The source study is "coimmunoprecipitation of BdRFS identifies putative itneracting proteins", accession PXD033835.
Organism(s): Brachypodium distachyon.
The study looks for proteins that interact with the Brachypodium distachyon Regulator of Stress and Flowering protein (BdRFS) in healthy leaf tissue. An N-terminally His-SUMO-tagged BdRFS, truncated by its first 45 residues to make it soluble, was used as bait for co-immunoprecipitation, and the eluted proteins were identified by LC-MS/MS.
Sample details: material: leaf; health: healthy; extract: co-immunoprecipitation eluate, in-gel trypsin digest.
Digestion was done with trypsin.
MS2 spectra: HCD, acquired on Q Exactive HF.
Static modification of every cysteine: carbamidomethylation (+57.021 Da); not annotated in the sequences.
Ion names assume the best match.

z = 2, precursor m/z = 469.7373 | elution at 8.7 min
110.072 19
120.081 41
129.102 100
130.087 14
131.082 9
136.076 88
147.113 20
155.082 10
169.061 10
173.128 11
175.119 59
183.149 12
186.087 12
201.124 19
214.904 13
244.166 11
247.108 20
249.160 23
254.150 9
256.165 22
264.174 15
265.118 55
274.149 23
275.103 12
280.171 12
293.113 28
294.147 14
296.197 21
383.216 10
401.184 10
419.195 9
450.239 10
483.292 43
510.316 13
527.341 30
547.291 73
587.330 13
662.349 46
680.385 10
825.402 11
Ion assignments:
147.113,y1
294.147,y2
450.239,y4
547.291,y5
274.149,y5(2+)
293.113,b2
129.102,y1-H2O
130.087,y1-NH3
483.292,y5-CH4SO
275.103,b2-H2O
265.118,a2
254.150,int. VPG
401.184,int. PGVM[+15.9949]
136.076,Y immonium
Matches: {"EYVPGVM[+15.9949]K": "near certain"}
PTMs: oxidation on M7; Elemental formula: C42H67N9O13S; Monoisotopic mass: 937.4579 Da; Matched intensity: 51%; Cleavages seen: 5 of 7; Protein match: Elongation factor G, chloroplastic (LOC100820968, A0A0Q3E7E5); Position in protein: 608-615; Species: Brachypodium distachyon; Precursor neutral mass: 937.460 Da; Stretches of unproven order: E1-Y2, G5-V6